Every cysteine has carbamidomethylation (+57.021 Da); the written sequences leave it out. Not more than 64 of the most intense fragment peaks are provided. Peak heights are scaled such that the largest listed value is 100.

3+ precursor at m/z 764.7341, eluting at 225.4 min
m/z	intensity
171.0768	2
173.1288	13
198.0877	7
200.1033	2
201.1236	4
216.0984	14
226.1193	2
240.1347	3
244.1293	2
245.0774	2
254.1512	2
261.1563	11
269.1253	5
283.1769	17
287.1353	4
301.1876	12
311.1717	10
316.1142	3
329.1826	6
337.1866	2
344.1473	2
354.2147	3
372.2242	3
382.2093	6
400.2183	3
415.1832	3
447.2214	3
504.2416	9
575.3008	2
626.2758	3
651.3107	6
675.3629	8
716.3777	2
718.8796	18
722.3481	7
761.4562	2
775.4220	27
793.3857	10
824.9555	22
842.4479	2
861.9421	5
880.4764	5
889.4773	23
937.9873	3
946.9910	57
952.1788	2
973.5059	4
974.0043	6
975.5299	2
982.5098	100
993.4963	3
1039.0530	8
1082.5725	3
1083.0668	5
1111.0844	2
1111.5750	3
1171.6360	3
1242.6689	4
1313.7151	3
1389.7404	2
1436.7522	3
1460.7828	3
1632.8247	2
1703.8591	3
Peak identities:
y_2 261.1563
y_4 447.2214
y_5 504.2416
y_6 651.3107
y_7 722.3481
y_8 793.3857
y_10 993.4963
y_11^2 575.3008
y_13^2 675.3629
y_14 1436.7522
y_14^2 718.8796
y_15^2 775.4220
y_16^2 824.9555
y_17^2 889.4773
y_18^2 946.9910
y_19^2 982.5098
y_20^2 1039.0530
y_21^2 1082.5725
y_22^2 1111.0844
b_3 216.0984
b_4 329.1826
b_5 400.2183
y_2-NH3 244.1293
y_17-H2O^2 880.4764
y_18-H2O^2 937.9873
y_19-H2O^2 973.5059
y_19-NH3^2 974.0043
b_3-H2O 198.0877
b_4-H2O 311.1717
b_5-H2O 382.2093
b_7-H2O 626.2758
a_4 301.1876
a_5 372.2242
internal SI-CO 173.1288
internal SI 201.1236
internal DE 245.0774
internal ADE 316.1142
internal DEV 344.1473
internal ADEV 415.1832
y_21^2 13C 1083.0668
Possible identities:
1. AGSIADEVLSSIRTVAAFGGENK | 99%
Modified residues: none
Formula: C98H162N28O35
Precursor error: +2.1 ppm
Matched intensity: 84%
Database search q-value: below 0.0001
Taxon: Mus musculus
Order not fixed by the main ion series: S11-I12, T14-V15, G20-E21, N22-K23

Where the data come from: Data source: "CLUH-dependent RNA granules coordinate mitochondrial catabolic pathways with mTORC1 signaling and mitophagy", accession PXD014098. Organism(s): Mus musculus. The protease here was trypsin. MS2 spectra: HCD, acquired on Q Exactive.